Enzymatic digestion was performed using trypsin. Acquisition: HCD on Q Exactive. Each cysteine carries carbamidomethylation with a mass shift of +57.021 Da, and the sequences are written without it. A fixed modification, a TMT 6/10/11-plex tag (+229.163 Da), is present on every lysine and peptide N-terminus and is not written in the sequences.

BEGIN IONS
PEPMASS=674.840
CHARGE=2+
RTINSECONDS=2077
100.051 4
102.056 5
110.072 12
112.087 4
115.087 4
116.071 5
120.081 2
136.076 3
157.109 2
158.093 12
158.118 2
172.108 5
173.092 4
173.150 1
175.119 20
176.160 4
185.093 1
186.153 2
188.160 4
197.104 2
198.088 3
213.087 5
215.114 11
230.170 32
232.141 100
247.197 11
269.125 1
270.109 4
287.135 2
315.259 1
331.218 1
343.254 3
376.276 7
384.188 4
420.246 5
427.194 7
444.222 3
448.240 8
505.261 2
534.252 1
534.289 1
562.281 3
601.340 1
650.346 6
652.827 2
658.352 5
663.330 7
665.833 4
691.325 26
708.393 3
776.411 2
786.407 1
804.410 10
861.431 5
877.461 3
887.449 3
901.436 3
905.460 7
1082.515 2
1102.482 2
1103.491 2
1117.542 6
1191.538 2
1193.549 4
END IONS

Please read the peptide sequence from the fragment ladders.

The precursor ion at m/z 674.840 carries charge 2+, so its neutral mass is 1347.665 Da.

With water plus a proton (19.018) as the starting point, the y ladder from the C-terminus reads:
y1 175.119: +156.101 = R
y2 232.141: +57.022 = G
y4 444.222: +212.081 = a gap consistent with D + P
y6 658.352: +214.130 = a gap consistent with L/I + T
y? 901.436: +243.084 = a gap consistent with D + Q, or E + N, or G + W
Whole peptide (MH+) minus the last y ion: 447.24 = a gap consistent with A + M(+15.99), or M + S, after taking off the terminal +229.16

The b ladder begins at 1.007 (a proton) and is read from the N-terminus:
b? 448.240: +447.233 = a gap consistent with A + M(+15.99), or M + S, after taking off the terminal +229.16
b? 505.261: +57.021 = G
b? 562.281: +57.020 = G
b? 691.325: +129.044 = E
b? 804.410: +113.085 = L/I
b? 905.460: +101.050 = T
b? 1117.542: +212.082 = a gap consistent with D + P
The last b ion falls 213.12 short of MH+ minus water, which corresponds to a gap consistent with G + R, or N + V

These singly charged ions give only part of the sequence: [447.233]GGELT[212.082]GR. L is written for L/I.

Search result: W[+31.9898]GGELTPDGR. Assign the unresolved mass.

447.233 Da is [+229.1629]-W[+31.9898], whose residues add up to 447.232.
212.082 Da is PD, whose residues add up to 212.080.
The peptide's calculated mass is 1347.662 Da.

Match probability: 90%
Identified fragments:
* 232.141 = y2
* 230.170 = whole tag
* 691.325 = b4
* 175.119 = y1
* 158.093 = y1-17
* 215.114 = y2-17
* 804.410 = b5
* 448.240 = b1
* 905.460 = b6
* 663.330 = a4
* 427.194 = y4-17
* 1117.542 = b8
* 658.352 = y6
* 102.056 = imm E
* 213.087 = internal-PD
* 420.246 = a1
* 270.109 = internal-PDG
* 112.087 = imm R-17
* 665.833 = precursor-18^2+
* 444.222 = y4
* 901.436 = y9
* 887.449 = b6-18
* 877.461 = a6
* 562.281 = b3
* 157.109 = y1-18
* 505.261 = b2
* 776.411 = a5
* 534.289 = a3
* 185.093 = internal-PD-28